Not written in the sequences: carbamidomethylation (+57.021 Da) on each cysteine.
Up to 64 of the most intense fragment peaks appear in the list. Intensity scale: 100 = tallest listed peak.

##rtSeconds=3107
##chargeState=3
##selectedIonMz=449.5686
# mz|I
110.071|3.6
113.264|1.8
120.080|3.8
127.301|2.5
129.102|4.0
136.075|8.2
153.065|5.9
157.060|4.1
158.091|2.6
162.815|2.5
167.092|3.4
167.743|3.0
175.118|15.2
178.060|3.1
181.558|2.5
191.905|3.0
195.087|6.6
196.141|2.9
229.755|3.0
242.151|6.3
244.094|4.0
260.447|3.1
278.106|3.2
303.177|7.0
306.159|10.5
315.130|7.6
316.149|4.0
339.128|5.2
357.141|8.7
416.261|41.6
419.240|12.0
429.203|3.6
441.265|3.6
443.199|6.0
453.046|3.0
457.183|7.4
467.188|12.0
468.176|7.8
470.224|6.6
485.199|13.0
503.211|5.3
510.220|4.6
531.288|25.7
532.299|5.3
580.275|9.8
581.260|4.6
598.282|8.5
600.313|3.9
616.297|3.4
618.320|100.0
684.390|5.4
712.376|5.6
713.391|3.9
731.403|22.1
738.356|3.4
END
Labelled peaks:
* 175.118 = y1
* 303.177 = y2
* 416.261 = y3
* 531.288 = y4
* 618.320 = y5
* 731.403 = y6
* 244.094 = b2
* 315.130 = b3
* 503.211 = b5
* 616.297 = b6
* 158.091 = y1-NH3
* 600.313 = y5-H2O
* 713.391 = y6-H2O
* 485.199 = b5-H2O
* 598.282 = b6-H2O
* 242.151 = internal-LQ
* 316.149 = internal-ISD
Top candidate: QDASTLISDLQR
Confidence: 0.99
Next best: none
PTMs: none | Formula: C55H95N17O22 | Matched intensity: 58% | Cleavages seen: 9 of 11 | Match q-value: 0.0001 | Residues the ladder does not order: Q1-D2, S4-T5

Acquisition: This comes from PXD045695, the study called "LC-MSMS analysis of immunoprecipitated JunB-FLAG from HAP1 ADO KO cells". Sample: Homo sapiens. Sample conditions: strain: HAP1; material: cells; genotype: ADO knockout, transfected with JUNB-FLAG plasmid; health: chronic myelogenous leukemia derived cell line; treatment: non-targeting control siRNA; dose: 25 nM siRNA; medium: IMDM; extract: JUNB-FLAG immunoprecipitation (Flag-Trap), Arg-C digest. The instrument in this experiment was Orbitrap Eclipse; ions were fragmented by HCD.